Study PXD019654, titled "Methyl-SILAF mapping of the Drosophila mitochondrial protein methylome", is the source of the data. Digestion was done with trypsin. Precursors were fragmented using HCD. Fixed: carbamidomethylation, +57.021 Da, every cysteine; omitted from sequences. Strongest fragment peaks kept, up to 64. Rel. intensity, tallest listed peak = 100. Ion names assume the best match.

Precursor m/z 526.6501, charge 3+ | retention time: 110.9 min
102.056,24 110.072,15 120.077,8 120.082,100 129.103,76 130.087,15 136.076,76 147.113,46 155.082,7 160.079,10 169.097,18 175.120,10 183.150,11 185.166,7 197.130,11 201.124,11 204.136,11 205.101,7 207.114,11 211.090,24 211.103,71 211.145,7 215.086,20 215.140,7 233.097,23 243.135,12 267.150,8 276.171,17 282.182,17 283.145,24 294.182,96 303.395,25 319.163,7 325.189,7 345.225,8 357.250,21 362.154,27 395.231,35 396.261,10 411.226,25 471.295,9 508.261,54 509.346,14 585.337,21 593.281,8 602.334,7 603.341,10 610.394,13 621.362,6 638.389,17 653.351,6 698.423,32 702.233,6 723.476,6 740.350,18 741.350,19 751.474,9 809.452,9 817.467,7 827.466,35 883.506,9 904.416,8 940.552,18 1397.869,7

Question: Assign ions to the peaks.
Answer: 147.113 (y1), 357.250 (y3), 471.295 (y4), 585.337 (y5), 698.423 (y6), 827.466 (y7), 940.552 (y8), 396.261 (b4), 509.346 (b5), 638.389 (b6), 751.474 (b7), 129.103 (y1-H2O), 130.087 (y1-NH3), 809.452 (y7-H2O), 211.145 (b2-NH3), 621.362 (b6-NH3), 610.394 (a6), 723.476 (a7), 282.182 (internal PAL), 325.189 (internal NPI), 411.226 (internal PALE), 653.351 (internal PALELE), 102.056 (imm(E))

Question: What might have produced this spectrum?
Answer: KVPALELELNNPIK 99%

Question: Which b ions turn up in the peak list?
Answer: b4, b5, b6 and b7.

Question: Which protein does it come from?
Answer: GM23292p (ND-B17, Q9V3W2), residues 54 to 67; it is shared, with other genes numbering 1.

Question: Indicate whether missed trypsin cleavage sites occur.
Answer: The peptide has 1, after K1.